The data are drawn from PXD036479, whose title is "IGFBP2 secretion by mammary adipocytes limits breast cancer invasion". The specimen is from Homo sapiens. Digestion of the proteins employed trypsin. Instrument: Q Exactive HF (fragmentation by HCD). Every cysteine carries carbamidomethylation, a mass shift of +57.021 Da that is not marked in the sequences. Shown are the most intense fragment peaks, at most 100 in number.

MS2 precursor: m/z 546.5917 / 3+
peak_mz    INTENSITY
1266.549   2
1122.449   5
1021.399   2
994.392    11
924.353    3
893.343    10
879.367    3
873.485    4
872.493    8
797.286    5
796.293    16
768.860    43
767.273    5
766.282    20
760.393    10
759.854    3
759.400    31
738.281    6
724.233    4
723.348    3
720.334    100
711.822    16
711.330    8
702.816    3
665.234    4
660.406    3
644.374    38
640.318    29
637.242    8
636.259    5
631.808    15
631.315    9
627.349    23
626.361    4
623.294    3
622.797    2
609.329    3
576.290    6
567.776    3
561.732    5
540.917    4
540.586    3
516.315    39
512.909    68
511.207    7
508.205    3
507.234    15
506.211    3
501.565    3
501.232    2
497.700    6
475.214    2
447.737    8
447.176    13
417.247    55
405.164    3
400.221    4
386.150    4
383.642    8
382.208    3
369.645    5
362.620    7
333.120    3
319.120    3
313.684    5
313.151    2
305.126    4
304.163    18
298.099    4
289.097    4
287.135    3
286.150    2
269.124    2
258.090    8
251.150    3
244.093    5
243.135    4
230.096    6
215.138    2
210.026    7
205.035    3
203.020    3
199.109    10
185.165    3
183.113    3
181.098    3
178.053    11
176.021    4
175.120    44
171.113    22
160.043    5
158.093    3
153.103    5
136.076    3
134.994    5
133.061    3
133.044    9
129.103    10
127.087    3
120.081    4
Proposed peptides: {"TPCQQELDQVLER + a sodium ion in place of a proton (+21.982 Da) (site open)": 0.90}
Source protein: Insulin-like growth factor-binding protein 2 (IGFBP2, P18065)
Residues: 225-237
Protein's organism: Homo sapiens
Observed mass: 1636.753 Da
Peak identities: imm(C(cam)) = 133.044, y1-NH3 = 158.093, a2 = 171.113, y1 = 175.120, b2-H2O = 181.098, b2 = 199.109, int. LE-CO = 215.138, int. PC-CO = 230.096, int. LE = 243.135, int. DQ = 244.093, int. PC = 258.090, y2-H2O = 286.150, y2-NH3 = 287.135, int. CQ = 289.097, y2 = 304.163, y5-H2O 2+ = 313.684, int. PCQ = 386.150, y3-NH3 = 400.221, y3 = 417.247, int. QE[Cation:Na]LD = 508.205, y12 3+ = 512.909, y4 = 516.315, prec-H2O 3+ = 540.586, prec-NH3 3+ = 540.917, y9-NH3 2+ = 567.776, y9 2+ = 576.290, y5-H2O = 626.361, y5-NH3 = 627.349, y10-H2O 2+ = 631.315, y10-NH3 2+ = 631.808, y10 2+ = 640.318, y5 = 644.374, int. PCQQE[Cation:Na] = 665.234, y11-H2O 2+ = 711.330, y11-NH3 2+ = 711.822, y11 2+ = 720.334, y6 = 759.400, y12-H2O 2+ = 759.854, b6 = 766.282, y12 2+ = 768.860, y7 = 872.493, b7 = 879.367, b8 = 994.392, b9 = 1122.449